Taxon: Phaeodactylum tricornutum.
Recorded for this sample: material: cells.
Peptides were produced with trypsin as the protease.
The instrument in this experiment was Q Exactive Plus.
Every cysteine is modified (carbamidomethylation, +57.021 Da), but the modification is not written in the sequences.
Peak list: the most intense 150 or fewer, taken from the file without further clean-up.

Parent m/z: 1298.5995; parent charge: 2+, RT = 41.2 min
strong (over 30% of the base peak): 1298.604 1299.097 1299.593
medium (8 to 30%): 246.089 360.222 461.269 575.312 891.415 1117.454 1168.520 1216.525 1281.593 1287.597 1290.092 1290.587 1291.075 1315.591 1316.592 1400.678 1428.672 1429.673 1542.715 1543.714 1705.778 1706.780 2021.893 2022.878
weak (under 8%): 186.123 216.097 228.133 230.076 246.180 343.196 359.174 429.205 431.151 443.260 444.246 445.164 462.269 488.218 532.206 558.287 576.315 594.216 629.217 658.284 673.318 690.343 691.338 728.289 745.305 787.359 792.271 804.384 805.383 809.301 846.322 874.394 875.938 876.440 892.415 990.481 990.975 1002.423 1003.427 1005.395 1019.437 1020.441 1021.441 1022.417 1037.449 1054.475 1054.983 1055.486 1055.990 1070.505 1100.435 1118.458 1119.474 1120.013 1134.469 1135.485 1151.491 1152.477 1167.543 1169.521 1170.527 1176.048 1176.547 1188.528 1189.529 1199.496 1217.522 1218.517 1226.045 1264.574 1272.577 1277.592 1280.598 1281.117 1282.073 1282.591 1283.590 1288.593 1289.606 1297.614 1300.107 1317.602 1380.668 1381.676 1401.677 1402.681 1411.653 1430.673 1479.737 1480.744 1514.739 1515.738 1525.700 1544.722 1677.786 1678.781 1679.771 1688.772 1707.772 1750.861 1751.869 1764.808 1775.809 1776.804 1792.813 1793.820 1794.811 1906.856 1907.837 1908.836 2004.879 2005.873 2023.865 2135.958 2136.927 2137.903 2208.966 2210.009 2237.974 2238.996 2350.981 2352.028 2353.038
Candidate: MNLEENDRDVVINYSNDNTNVK (99%)
Molecular formula: C106H170N32O42S; Calculated monoisotopic mass: 2595.1871 Da; Mass error: -1.0 ppm; Matched intensity: 86%; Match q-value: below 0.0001; Measured neutral mass: 2595.184 Da; Stretches of unproven order: M1-N2, N6-D7, V21-K22
Interpreted peaks: {"216.097": "internal-NT", "228.133": "internal-NL", "230.076": "internal-ND", "246.089": "b2", "246.180": "y2", "343.196": "y3-NH3", "359.174": "b3", "360.222": "y3", "429.205": "internal-NTNV", "431.151": "internal-SNDN", "443.260": "y4-H2O", "444.246": "y4-NH3", "445.164": "internal-NDNT", "461.269": "y4", "462.269": "y4 M+1", "488.218": "b4", "558.287": "y5-NH3", "575.312": "y5", "576.315": "y5 M+1", "673.318": "y6-NH3", "690.343": "y6", "787.359": "y7-NH3", "804.384": "y7", "805.383": "y7 M+1", "846.322": "b7", "874.394": "y8-NH3", "875.938": "y15 2+", "876.440": "y15 2+ M+1", "891.415": "y8", "892.415": "y8 M+1", "990.481": "y17 2+", "990.975": "y17 2+ M+1", "1002.423": "b8", "1003.427": "b8 M+1", "1037.449": "y9-NH3", "1054.475": "y9", "1055.486": "y9 M+1", "1100.435": "b9-NH3", "1117.454": "b9", "1118.458": "b9 M+1", "1151.491": "y10-NH3", "1167.543": "y20-NH3 2+", "1168.520": "y10", "1169.521": "y10 M+1", "1170.527": "y10 M+2", "1176.048": "y20 2+", "1176.547": "y20 2+ M+1", "1188.528": "a10", "1189.529": "a10 M+1", "1199.496": "b10-NH3", "1216.525": "b10", "1217.522": "b10 M+1", "1218.517": "b10 M+2", "1264.574": "y11-NH3", "1281.593": "y11", "1282.591": "y11 M+1", "1283.590": "y11 M+2", "1287.597": "a11", "1288.593": "a11 M+1", "1289.606": "precursor-H2O 2+", "1290.092": "precursor-NH3 2+", "1290.587": "precursor-NH3 2+ M+1", "1298.604": "precursor 2+", "1299.097": "precursor 2+ M+1", "1299.593": "precursor 2+ M+2", "1315.591": "b11", "1316.592": "b11 M+1", "1317.602": "b11 M+2", "1380.668": "y12", "1381.676": "y12 M+1", "1400.678": "a12", "1401.677": "a12 M+1", "1402.681": "a12 M+2", "1411.653": "b12-NH3", "1428.672": "b12", "1429.673": "b12 M+1", "1430.673": "b12 M+2", "1479.737": "y13", "1480.744": "y13 M+1", "1525.700": "b13-NH3", "1542.715": "b13", "1543.714": "b13 M+1", "1544.722": "b13 M+2", "1677.786": "a14", "1678.781": "a14 M+1", "1679.771": "a14 M+2", "1688.772": "b14-NH3", "1705.778": "b14", "1706.780": "b14 M+1", "1707.772": "b14 M+2", "1750.861": "y15", "1751.869": "y15 M+1", "1764.808": "a15", "1792.813": "b15", "1793.820": "b15 M+1", "1794.811": "b15 M+2", "1906.856": "b16", "2021.893": "b17"}